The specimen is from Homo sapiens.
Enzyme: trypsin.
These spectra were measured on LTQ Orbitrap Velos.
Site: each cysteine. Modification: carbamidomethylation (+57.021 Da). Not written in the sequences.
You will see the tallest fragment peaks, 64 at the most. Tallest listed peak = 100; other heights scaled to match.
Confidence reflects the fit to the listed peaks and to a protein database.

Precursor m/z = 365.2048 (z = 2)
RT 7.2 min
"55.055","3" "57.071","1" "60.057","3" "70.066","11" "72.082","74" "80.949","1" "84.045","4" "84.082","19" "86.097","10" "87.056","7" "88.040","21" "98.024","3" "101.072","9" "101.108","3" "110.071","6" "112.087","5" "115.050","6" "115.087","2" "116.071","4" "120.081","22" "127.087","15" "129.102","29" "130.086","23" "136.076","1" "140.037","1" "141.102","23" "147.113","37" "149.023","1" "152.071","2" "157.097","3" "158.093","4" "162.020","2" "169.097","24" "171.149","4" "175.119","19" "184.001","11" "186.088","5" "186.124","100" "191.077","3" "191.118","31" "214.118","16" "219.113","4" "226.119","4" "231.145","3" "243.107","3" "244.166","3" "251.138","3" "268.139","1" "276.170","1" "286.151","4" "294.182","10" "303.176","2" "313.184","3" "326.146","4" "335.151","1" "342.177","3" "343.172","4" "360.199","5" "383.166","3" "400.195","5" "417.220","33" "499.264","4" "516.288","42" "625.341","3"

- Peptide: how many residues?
  7 residues long.

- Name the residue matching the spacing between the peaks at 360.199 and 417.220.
  Gap 57.021: glycine (G), residue mass 57.021.

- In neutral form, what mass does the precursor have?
  Multiplying (m/z − 1.00728) by 2 gives a neutral mass of 728.395 Da.

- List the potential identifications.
  NVVGGQR
ID confidence: 99%
Other contenders: none found

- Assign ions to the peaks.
  186.124: a2+; 72.082: imm. V; 516.288: y5+; 417.220: y4+; 129.102: internal VG-CO; 175.119: y1+; 214.118: b2+; 101.072: imm. Q; 87.056: a1+; 115.050: internal GG; 400.195: y4-NH3+; 112.087: imm. R-NH3; 186.088: internal GQ; 360.199: y3+; 158.093: y1-NH3+; 499.264: y5-NH3+; 343.172: y3-NH3+; 286.151: y2-NH3+; 84.045: imm. Q-NH3; 342.177: internal VGGQ; 157.097: internal VG; 243.107: internal GGQ; 313.184: b3+; 303.176: y2+

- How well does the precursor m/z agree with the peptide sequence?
  By calculation the m/z is 365.2037, which means an error of +2.9 ppm.

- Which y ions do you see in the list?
  y1, y2, y3, y4 and y5.

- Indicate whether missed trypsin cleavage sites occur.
  There are none.

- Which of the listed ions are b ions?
  b2 and b3.